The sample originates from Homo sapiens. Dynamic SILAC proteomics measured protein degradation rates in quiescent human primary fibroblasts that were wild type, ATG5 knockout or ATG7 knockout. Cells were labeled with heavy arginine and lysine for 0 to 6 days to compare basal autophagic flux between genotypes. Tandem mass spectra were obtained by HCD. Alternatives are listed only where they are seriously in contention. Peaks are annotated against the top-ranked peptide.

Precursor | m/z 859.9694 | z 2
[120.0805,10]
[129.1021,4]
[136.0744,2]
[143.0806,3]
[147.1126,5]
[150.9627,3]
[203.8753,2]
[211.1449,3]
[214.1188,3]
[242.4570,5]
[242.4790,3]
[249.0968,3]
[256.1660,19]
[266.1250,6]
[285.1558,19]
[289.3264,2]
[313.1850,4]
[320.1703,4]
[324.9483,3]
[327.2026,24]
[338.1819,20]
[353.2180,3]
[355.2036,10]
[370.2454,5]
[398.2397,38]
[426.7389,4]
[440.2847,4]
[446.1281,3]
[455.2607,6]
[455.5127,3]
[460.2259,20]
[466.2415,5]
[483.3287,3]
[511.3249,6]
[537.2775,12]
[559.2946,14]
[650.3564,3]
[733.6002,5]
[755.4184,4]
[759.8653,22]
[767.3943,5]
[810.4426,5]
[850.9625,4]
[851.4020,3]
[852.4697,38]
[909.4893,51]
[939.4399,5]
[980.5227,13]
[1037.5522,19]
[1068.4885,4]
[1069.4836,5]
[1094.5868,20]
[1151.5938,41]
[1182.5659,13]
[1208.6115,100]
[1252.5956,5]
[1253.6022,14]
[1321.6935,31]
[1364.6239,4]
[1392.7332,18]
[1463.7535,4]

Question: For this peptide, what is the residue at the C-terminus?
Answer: R (arginine).

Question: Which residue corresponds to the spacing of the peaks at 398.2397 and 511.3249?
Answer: The gap comes to 113.0852. The residue that fits is leucine or isoleucine (L/I), residue mass 113.0841.

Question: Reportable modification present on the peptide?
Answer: None to report.

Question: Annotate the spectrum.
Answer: 460.2259 = y6, 559.2946 = y7 +V, 755.4184 = y9 +PV, 852.4697 = y10 +P, 909.4893 = y11 +G, 980.5227 = y12 +A, 1037.5522 = y13 +G, 1151.5938 = y15 +GG, 1208.6115 = y16 +G, 1321.6935 = y17 +L, 1392.7332 = y18 +A, 1463.7535 = y19 +A, 143.0806 = b2 +AA, 256.1660 = b3 +I, 327.2026 = b4 +A, 398.2397 = b5 +A, 511.3249 = b6 +L, 810.4426 = b11, 370.2454 = a5, 483.3287 = a6, 850.9625 = prec-18^2, 214.1188 = int VGG, 285.1558 = int LGGG, 313.1850 = int AALG, 353.2180 = int PVVG

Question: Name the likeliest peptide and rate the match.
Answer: AAIAALGGGGAGPPVVGGGGGR 99%

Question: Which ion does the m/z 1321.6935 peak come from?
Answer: Ion: y17. m/z: 1321.6935. Corresponds to the last 17 residues (LGGGGAGPPVVGGGGGR), charge 1+.

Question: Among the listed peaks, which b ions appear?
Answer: b2, b3, b4, b5, b6 and b11.

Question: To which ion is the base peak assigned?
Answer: m/z 1208.6115 is assigned as y16, that is, the last 16 residues (GGGGAGPPVVGGGGGR), charge 1+.

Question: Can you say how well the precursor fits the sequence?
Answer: The m/z calculates to 859.9685, so the error is +1.1 ppm.